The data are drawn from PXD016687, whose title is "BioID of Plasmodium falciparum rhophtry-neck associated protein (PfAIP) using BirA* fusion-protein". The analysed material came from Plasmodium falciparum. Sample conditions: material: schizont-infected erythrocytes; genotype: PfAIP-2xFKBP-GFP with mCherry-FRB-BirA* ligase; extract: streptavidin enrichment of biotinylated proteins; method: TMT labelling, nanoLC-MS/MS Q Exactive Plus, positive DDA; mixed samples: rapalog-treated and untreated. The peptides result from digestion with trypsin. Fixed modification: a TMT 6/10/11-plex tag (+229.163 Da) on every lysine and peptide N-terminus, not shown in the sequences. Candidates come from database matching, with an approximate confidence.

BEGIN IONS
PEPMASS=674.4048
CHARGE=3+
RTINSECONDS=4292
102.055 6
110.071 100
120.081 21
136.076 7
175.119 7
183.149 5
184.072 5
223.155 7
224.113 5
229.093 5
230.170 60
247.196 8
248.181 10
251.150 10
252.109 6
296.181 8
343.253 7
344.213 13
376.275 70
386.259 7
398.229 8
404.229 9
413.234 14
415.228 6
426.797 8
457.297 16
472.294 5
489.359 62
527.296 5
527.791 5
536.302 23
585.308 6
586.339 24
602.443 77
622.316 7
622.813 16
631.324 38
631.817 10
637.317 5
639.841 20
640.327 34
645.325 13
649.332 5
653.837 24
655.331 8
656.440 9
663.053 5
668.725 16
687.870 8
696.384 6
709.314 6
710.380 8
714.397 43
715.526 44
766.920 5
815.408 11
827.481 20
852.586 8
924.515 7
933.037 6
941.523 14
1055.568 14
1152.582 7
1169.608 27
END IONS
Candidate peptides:
* NIEQINNNHLIIK - 99%
Elemental formula: C84[13C]8H155N23[15N]2O25; Monoisotopic mass: 2020.1835 Da; Intensity explained: 66%; Bond coverage: 12 of 12; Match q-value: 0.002; Species: Plasmodium falciparum; Observed mass: 2020.193 Da; Stretches of unproven order: none
Fragment assignments:
H immonium 110.071
y3 602.443
y1 376.275
y2 489.359
tag ion 230.170
y4 715.526
b4 714.397
b8 1169.608
b9++ 653.837
b3 586.339
b5 827.481
b2 457.297
p-NH3+++ 668.725
b7 1055.568
b6 941.523
b9-NH3++ 645.325
b1 344.213
int(HL) 251.150
y5++ 426.797
b10++ 710.380
y5 852.586
int(HL-CO) 223.155
b8-NH3 1152.582
E immonium 102.055
int(NH) 252.109
b4-H2O 696.384
int(NN) 229.093
int(NH-CO) 224.113
b11++ 766.920